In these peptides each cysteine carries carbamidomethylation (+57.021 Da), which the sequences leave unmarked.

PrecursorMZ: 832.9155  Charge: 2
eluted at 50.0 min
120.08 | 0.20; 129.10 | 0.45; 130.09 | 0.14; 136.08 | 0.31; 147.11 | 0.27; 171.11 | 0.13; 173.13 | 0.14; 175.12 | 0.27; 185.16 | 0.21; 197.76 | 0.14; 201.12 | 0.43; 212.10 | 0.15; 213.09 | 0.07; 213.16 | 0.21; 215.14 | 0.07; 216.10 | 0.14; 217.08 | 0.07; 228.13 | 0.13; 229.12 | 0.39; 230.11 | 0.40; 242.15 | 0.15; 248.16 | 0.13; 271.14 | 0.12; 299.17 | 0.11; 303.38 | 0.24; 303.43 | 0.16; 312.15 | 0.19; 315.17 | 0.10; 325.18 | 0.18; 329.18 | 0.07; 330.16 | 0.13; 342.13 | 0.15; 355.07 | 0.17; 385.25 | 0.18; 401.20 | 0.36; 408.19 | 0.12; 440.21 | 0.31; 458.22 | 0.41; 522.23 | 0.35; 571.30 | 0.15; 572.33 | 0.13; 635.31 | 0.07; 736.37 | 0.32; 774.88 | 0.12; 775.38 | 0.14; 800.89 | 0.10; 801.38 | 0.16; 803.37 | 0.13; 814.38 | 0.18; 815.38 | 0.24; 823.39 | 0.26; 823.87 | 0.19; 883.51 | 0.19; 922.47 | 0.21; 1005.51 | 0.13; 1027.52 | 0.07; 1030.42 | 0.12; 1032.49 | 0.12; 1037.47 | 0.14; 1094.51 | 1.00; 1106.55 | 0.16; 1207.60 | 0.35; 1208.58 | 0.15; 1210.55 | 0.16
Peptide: DLTQIGDSVTINCTK, 0.99
Modified residues: only the fixed ones
Chemical formula: C68H117N19O27S
Error: +4.7 ppm
Matched intensity: 44%
Bonds covered: 12 of 14
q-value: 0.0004
Protein: DNA sliding clamp PCNA (pcna, A0A2B4RZH5)
Protein's organism: Stylophora pistillata
Precursor neutral mass: 1663.816 Da
Annotated peaks: {"129.10": "y1-H2O", "130.09": "y1-NH3", "147.11": "y1", "201.12": "a2", "229.12": "b2", "248.16": "y2", "299.17": "int QIG", "312.15": "b3-H2O", "329.18": "int TIN", "330.16": "b3", "408.19": "y3", "440.21": "b4-H2O", "458.22": "b4", "522.23": "y4", "571.30": "b5", "635.31": "y5", "736.37": "y6", "922.47": "y8", "1037.47": "y9", "1094.51": "y10", "1207.60": "y11"}

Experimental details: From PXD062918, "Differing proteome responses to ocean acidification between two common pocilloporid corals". Derived from Stylophora pistillata. Sample details: material: whole body tissue; treatment: seawater pCO2 ~480 ppm (control); time: 62 days; medium: seawater at 28 C; method: Q Exactive HF, label-free. Peptides were generated by digestion with trypsin. Dissociation method: HCD.